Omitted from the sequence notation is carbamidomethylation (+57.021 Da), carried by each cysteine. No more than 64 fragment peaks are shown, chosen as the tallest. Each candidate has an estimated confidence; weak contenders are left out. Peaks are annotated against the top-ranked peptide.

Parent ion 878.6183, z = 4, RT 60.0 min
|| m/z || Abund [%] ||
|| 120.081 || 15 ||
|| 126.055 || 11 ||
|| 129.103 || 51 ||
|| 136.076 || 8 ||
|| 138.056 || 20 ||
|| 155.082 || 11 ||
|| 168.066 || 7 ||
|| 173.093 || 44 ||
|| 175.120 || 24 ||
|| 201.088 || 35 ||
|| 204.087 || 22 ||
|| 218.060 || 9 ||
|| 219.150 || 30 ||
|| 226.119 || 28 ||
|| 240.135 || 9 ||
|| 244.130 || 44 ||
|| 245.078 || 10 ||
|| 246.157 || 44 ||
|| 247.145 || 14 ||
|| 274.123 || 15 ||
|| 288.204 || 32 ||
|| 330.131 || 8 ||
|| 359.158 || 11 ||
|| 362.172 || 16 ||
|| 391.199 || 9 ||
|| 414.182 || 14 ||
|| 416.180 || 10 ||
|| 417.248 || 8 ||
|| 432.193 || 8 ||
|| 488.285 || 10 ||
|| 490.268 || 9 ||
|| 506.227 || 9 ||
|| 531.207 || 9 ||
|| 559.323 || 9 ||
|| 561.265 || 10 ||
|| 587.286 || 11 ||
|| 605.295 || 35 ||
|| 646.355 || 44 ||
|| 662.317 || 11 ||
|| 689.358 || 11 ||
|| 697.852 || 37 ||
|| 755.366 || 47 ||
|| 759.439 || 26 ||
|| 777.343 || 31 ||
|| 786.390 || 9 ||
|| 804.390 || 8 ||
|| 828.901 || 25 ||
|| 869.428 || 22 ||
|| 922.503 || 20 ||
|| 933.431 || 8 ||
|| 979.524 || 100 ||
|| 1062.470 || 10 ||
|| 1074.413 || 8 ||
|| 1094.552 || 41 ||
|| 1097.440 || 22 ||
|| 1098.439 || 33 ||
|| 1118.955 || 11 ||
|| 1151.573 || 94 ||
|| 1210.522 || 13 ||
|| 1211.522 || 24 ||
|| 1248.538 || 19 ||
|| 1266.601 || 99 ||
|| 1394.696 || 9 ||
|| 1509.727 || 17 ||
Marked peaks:
  175.120 y1 +R
  246.157 y2 +A
  561.265 y5 +AED
  689.358 y6 +K
  804.390 y7 +D
  933.431 y8 +E
  1062.470 y9 +E
  1248.538 y11 +GE
  1118.955 y20++
  201.088 b2 +AE
  330.131 b3 +E
  173.093 a2
Candidate peptides:
#1 AEEDMDDVLEKGEAEQSEEEGEEEDKAEDAR (90%)
Modified residues: none
Formula: C138H215N37O68S
Calculated monoisotopic mass: 3510.4224 Da
Mass error: +6.2 ppm
Intensity explained: 16%
Bond coverage: 11 of 30
From protein: Microtubule-associated protein 1B (Map1b, P14873)
Protein positions: 997-1027
Measured neutral mass: 3510.444 Da

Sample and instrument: The sample was digested using trypsin. Spectra were acquired by HCD fragmentation; the instrument was Orbitrap Fusion Lumos.